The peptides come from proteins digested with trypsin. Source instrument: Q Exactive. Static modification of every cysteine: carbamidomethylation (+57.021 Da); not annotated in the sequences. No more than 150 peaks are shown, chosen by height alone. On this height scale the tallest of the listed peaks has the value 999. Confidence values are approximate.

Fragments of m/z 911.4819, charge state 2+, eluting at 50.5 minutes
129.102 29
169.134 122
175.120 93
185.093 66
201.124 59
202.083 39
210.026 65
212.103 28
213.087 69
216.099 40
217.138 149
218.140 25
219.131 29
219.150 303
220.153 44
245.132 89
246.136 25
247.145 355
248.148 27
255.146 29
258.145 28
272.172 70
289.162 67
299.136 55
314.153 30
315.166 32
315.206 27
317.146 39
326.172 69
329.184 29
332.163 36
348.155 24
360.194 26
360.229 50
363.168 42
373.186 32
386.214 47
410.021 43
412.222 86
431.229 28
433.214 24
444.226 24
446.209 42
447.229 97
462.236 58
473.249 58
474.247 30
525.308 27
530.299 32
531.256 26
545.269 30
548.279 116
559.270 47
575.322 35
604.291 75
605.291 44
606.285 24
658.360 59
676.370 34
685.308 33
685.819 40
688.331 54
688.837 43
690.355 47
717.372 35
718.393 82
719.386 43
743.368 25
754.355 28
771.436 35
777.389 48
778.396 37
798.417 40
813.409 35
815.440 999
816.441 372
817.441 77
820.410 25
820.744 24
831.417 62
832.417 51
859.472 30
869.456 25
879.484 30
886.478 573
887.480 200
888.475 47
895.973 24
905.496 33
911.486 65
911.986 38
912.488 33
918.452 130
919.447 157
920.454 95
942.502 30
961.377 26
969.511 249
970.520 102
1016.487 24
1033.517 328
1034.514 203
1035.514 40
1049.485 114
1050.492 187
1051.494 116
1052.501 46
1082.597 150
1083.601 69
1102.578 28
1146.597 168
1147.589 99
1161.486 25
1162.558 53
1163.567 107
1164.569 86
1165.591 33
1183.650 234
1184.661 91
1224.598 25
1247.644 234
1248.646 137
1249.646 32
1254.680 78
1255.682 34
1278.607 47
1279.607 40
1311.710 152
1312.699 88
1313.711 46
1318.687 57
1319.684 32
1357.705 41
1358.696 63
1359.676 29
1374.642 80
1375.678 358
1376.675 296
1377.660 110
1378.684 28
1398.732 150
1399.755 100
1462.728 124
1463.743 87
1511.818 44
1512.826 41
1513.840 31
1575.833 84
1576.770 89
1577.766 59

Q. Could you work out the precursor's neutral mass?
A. In daltons, 1820.949, from (m/z − 1.00728) × 2.

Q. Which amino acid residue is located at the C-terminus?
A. R (arginine).

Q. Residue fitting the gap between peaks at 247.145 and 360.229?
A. The distance between the peaks is 113.084, which fits the residue mass of leucine or isoleucine (L/I), 113.084.

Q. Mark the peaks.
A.
175.120 y1+
289.162 y3+
360.194 y4+
447.229 y5+
548.279 y6+
718.393 y8+
815.440 y9+
886.478 y10+
1033.517 y11+
1146.597 y12+
1247.644 y13+
1318.687 y14+
1375.678 y15+
1462.728 y16+
1575.833 y17+
247.145 b2+
360.229 b3+
575.322 b6+
676.370 b7+
531.256 y6-NH3+
798.417 y9-NH3+
869.456 y10-NH3+
969.511 y11-CH4SO+
1016.487 y11-NH3+
1082.597 y12-CH4SO+
1183.650 y13-CH4SO+
1254.680 y14-CH4SO+
1311.710 y15-CH4SO+
1358.696 y15-NH3+
1398.732 y16-CH4SO+
1511.818 y17-CH4SO+
658.360 b7-H2O+
771.436 b8-H2O+
1357.705 b14-H2O+
219.150 a2+
879.484 precursor-CH4SO++
911.486 precursor++
201.124 internal LS
216.099 internal SGA
258.145 internal LSG
317.146 internal SGAT
329.184 internal LSGA
433.214 internal ATLM(+15.99)
220.153 a2+ 13C
248.148 b2+ 13C
816.441 y9+ 13C
817.441 y9+ 13C2
887.480 y10+ 13C
911.986 precursor++ 13C
912.488 precursor++ 13C2
970.520 y11-CH4SO+ 13C
1034.514 y11+ 13C
1035.514 y11+ 13C2
1083.601 y12-CH4SO+ 13C
1184.661 y13-CH4SO+ 13C
1248.646 y13+ 13C
1249.646 y13+ 13C2
1255.682 y14-CH4SO+ 13C
1319.684 y14+ 13C
1376.675 y15+ 13C
1463.743 y16+ 13C
1512.826 y17-CH4SO+ 13C
1513.840 y17-CH4SO+ 13C2

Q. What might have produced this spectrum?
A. FVLSGATLM(+15.99)APGLTSAGGR
Confidence: very high
Looks chimeric with: LMSNPDLMSNLMSNPR (2+, m/z 910.43): b2+ 245.132, y2+ 272.172, b3+ 332.163, y3+ 386.214, b4+ 446.209, y4+ 473.249, y5+ 604.291, y6+ 717.372, y7+ 831.417, y8+ 918.452, y9+ 1049.485